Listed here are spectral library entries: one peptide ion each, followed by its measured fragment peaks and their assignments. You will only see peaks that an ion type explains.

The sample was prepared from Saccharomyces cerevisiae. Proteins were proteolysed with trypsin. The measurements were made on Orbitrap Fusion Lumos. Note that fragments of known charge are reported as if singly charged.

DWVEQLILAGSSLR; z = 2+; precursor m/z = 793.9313
199.181 37 LI-CO internal
227.176 29 LI internal
274.119 24 a2
302.114 82 b2
519.289 71 y5
590.326 52 y6
703.410 94 y7
771.370 29 b6
816.495 88 y8
929.576 56 y9
1057.638 54 y10
1186.677 100 y11
1285.743 32 y12
Conf.: 99%

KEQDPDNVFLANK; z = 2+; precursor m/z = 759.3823
213.087 7 DP internal
240.134 26 b2-H2O
243.145 6 y2-H2O
244.093 6 QD internal
244.129 17 y2-NH3
258.145 12 b2
261.156 64 y2
315.166 8 y3-NH3
327.130 21 PDN internal
332.193 50 y3
368.194 10 b3-H2O
386.204 14 b3
426.199 19 PDNV internal
445.277 31 y4
463.716 6 b8^2
483.221 7 b4-H2O
484.205 8 b4-NH3
501.231 48 b4
573.269 13 PDNVF internal
592.347 28 y5
686.352 10 PDNVFL internal
691.416 6 y6
713.311 12 b6
805.457 14 y7
810.328 10 b7-NH3
827.354 33 b7
909.399 14 b8-NH3
926.423 57 b8
1000.513 9 y9-NH3
1017.537 100 y9
1056.465 9 b9-NH3
1073.492 51 b9
1132.565 23 y10
1169.557 6 b10-NH3
1186.574 22 b10
1243.598 10 y11-NH3
1257.616 15 b11
1260.630 10 y11
1371.655 6 b12
1372.644 9 y12-NH3
1389.671 18 y12
1517.760 95 prec
Conf.: 99%

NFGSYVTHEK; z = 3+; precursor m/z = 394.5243
205.098 7 FG internal
207.111 8 y3^2
221.104 4 TH-H2O internal
223.108 48 SY-CO internal
234.124 52 a2
239.114 33 TH internal
245.092 8 b2-NH3
249.099 5 HE-H2O internal
251.103 13 SY internal
258.145 21 y2-H2O
262.119 10 b2
267.109 24 HE internal
276.156 22 y2
302.114 8 b3-NH3
320.173 4 VTH-H2O internal
338.184 10 VTH internal
368.158 25 THE internal
413.215 47 y3
460.728 4 y8^2
467.226 12 VTHE internal
496.251 9 y4-H2O
514.263 100 y4
595.321 10 y5-H2O
613.331 94 y5
776.395 43 y6
863.427 18 y7
902.438 8 y8-H2O
920.447 12 y8
Conf.: 99%

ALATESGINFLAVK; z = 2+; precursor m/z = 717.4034
185.129 63 b2
203.103 6 TE-CO internal
228.135 17 IN internal
231.098 8 TE internal
246.182 10 y2
256.166 17 b3
317.219 15 y3
339.203 9 b4-H2O
357.215 6 b4
375.204 7 INF internal
430.303 11 y4
446.241 6 NFLA internal
468.247 5 b5-H2O
577.373 11 y5
691.415 29 y6
804.499 10 y7
861.521 39 y8
948.553 100 y9
986.498 6 b10-H2O
1059.587 8 y10-H2O
1077.595 51 y10
1178.644 63 y11
1231.671 29 y12-H2O
1249.680 51 y12
Conf.: 99%